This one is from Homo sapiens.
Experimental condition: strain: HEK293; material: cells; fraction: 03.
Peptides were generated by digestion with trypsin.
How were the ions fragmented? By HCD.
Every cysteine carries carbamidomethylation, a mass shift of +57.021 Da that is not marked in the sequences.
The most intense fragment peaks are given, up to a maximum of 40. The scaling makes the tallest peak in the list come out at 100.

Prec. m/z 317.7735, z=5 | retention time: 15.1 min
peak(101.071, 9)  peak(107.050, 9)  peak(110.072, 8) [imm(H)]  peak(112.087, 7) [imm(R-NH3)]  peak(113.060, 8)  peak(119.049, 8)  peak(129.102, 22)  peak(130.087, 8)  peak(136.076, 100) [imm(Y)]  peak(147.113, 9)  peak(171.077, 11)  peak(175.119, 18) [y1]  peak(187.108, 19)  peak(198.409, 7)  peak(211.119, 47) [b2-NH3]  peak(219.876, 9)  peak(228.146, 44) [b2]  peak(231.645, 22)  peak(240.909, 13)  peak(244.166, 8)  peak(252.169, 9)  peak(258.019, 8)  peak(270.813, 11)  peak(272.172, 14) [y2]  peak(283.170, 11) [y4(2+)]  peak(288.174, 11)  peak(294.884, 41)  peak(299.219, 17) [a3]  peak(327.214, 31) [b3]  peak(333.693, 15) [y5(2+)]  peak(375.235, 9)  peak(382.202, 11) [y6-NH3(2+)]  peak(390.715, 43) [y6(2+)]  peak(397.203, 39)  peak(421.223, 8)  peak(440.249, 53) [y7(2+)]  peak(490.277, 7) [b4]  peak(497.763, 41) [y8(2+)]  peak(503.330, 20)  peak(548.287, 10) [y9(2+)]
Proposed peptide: ARVYTDVNTHRPR
Confidence: near certain
Modified residues: none
Chemical formula: C67H109N25O20
Error: +1.9 ppm
Explained intensity: 60%
Backbone bonds with an ion: 10 of 12
Measured neutral mass: 1583.831 Da
Order not shown by the fragments: A1-R2, H10-R11